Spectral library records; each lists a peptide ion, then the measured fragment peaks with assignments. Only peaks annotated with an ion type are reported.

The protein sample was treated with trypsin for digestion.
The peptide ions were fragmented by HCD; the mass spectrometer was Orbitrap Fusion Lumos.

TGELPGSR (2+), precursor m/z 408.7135
715.371:12 [y7]
658.350:13 [y6]
529.308:25 [y5]
416.224:100 [y4]
401.202:2 [b4]
399.198:12 [y4-NH3]
319.172:4 [y3]
300.155:2 [int GEL]
288.118:41 [b3]
270.108:6 [b3-H2O]
260.123:5 [a3]
243.133:5 [int EL]
215.139:2 [int EL-CO]
208.616:12 [y4++]
187.071:6 [int GE]
175.119:15 [y1]
159.076:29 [b2]
158.092:4 [y1-NH3]
131.081:11 [a2]
102.055:8 [Imm-E]
Estimated probability: 99%

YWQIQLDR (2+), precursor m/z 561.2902
958.508:10 [y7]
772.430:100 [y6]
755.403:19 [y6-NH3]
754.418:7 [y6-H2O]
644.372:48 [y5]
531.287:20 [y4]
479.757:5 [y7++]
478.207:9 [b3]
471.246:4 [y7-NH3++]
403.228:5 [y3]
377.714:5 [y6-H2O++]
350.149:22 [b2]
322.154:36 [a2]
315.144:6 [int WQ]
290.145:3 [y2]
242.149:4 [int QI]
175.118:15 [y1]
159.091:10 [Imm-W]
136.075:46 [Imm-Y]
Estimated probability: 99%